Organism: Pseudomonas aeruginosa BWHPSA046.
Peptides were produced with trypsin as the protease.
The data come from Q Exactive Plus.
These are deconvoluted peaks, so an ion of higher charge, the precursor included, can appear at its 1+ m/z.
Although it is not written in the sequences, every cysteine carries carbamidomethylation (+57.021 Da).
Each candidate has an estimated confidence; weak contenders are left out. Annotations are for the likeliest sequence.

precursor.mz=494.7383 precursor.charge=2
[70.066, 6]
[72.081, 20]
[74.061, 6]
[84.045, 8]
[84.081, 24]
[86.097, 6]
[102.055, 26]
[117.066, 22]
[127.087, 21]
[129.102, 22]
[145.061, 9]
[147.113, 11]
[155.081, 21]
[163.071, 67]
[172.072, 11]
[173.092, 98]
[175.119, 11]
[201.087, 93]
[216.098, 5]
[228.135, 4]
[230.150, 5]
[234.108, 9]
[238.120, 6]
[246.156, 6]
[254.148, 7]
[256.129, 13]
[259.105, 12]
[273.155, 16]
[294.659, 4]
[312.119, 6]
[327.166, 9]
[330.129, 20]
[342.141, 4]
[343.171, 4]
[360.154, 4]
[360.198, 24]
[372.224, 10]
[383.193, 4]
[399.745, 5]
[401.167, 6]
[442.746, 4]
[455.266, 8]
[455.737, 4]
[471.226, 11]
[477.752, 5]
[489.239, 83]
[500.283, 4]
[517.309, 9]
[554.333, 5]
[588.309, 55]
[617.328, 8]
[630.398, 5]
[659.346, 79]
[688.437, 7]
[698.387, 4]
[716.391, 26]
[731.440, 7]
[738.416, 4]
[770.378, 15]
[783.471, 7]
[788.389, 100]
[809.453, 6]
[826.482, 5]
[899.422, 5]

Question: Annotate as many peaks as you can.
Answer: 175.119 = y1 +R, 246.156 = y2 +A, 360.198 = y3 +N, 489.239 = y4 +E, 588.309 = y5 +V, 294.659 = y5(2+), 659.346 = y6 +A, 788.389 = y7 +E, 201.087 = b2 +AE, 330.129 = b3 +E, 401.167 = b4 +A, 343.171 = y3-NH3, 471.226 = y4-H2O, 770.378 = y7-H2O, 899.422 = y8-H2O, 312.119 = b3-H2O, 173.092 = a2, 72.081 = Imm-V, 84.045 = Imm-E-H2O, 102.055 = Imm-E

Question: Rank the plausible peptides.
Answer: AEEAVENAR
Chance of being right: 0.99

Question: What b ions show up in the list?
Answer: b2, b3 and b4.